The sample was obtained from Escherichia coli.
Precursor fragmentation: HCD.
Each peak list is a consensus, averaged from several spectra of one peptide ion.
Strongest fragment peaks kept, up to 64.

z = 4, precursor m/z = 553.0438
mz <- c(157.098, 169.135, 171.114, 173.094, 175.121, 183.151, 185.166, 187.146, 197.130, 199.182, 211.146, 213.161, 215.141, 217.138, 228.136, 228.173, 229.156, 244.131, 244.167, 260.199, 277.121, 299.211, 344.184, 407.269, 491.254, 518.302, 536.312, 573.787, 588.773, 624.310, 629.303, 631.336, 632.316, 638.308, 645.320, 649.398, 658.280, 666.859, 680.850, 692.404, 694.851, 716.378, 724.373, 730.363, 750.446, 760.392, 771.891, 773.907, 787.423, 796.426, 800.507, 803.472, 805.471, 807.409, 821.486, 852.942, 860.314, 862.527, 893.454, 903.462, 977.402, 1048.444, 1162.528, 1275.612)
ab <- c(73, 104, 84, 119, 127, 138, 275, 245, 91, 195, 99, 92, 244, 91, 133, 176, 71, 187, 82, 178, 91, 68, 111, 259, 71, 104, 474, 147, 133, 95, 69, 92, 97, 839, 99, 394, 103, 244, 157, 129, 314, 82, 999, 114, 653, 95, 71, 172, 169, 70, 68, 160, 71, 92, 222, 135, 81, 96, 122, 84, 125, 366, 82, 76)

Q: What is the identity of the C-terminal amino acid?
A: Lysine (K).

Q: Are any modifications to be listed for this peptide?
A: No reportable modification.

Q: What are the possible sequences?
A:
#1 VKASTMGDREAELATLEFLK: 0.99

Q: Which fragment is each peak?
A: 638.31: b12^2, 750.45: y6, 536.31: y4, 649.40: y5, 694.85: b13^2, 407.27: y3, 187.15: int. TL-CO, 215.14: int. TL, 821.49: y7, 260.20: y2, 228.17: b2, 787.42: y14-H2O^2, 803.47: y7-H2O, 573.79: b11^2, 852.94: y15-H2O^2, 173.09: int. AT, 730.36: b14^2, 344.18: int. TLE, 518.30: y4-H2O, 211.15: b2-NH3, 277.12: int. EF, 197.13: int. TL-H2O, 903.46: y16-H2O^2, 1275.61: b12, 771.89: b15-H2O^2, 491.25: int. TLEF, 796.43: y14^2, 629.30: b12-H2O^2, 299.21: b3

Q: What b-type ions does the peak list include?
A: b2, b3, b11, b12, b13 and b14.

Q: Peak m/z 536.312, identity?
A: For m/z 536.312, the assignment is y4: the last 4 residues (EFLK), charge 1+.

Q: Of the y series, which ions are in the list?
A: y2, y3, y4, y5, y6, y7 and y14.

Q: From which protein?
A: Oligoribonuclease (orn, P0A784), residues 75 to 94.